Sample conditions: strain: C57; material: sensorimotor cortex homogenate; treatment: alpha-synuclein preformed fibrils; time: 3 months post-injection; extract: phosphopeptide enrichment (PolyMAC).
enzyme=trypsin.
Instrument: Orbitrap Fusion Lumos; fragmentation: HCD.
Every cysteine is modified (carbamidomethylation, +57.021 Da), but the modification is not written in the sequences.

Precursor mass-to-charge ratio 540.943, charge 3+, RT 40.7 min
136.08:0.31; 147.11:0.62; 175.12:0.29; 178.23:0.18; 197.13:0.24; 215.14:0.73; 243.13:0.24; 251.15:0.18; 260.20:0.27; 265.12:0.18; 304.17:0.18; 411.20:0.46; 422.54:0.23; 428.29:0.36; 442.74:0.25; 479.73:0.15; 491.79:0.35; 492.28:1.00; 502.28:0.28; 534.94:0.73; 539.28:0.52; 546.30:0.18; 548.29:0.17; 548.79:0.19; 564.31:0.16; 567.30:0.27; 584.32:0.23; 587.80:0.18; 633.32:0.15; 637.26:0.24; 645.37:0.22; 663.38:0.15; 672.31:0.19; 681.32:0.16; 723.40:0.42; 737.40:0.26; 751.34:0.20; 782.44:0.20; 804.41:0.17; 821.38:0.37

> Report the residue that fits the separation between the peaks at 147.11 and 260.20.
Spacing 113.09 -> leucine or isoleucine (L/I), residue mass 113.08.

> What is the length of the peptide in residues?
Length: 14 residues.

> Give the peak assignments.
147.11 y1, 260.20 y2, 428.29 y4, 821.38 y7, 411.20 y7(2+), 479.73 y8(2+), 422.54 y11(3+), 243.13 b2, 564.31 b5, 681.32 b12(2+), 723.40 y7-H3PO4, 584.32 y11-H3PO4(2+), 546.30 b5-H2O, 782.44 b7-H2O, 548.29 b10-H3PO4(2+), 672.31 b12-H2O(2+), 215.14 a2, 534.94 precursor-H2O(3+), 251.15 int LH, 548.79 b10-H3PO4(2+) isotope

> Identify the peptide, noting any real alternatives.
1) ELLHAVHPES[+79.9663]PALK (99%)